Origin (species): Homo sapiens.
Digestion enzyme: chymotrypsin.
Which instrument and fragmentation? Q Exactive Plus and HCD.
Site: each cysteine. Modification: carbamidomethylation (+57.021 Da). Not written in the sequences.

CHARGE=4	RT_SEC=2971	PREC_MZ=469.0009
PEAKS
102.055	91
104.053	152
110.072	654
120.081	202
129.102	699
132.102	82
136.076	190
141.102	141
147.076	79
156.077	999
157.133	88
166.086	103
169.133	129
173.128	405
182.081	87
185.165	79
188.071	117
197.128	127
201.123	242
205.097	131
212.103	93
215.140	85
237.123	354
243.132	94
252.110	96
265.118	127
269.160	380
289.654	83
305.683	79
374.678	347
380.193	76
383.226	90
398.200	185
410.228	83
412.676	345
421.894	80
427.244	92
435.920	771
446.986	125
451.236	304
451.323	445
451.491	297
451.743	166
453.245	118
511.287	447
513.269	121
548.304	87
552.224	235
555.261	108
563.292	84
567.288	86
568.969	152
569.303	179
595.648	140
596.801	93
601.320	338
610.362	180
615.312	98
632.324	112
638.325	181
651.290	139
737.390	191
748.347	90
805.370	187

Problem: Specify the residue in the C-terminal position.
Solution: It is histidine (H).

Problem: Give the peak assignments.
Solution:
102.06	immonium E
110.07	immonium H
141.10	a2+
156.08	y1+
269.16	y2+
305.68	y5++
380.19	y3-H2O+
398.20	y3+
427.24	y7++
511.29	y4+
548.30	y9++
568.97	y14+++
569.30	y14+++ isotope
601.32	y15+++
610.36	y5+
632.32	b11++

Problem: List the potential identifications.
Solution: APNHTKELEDKVIELH
Assignment confidence: very strong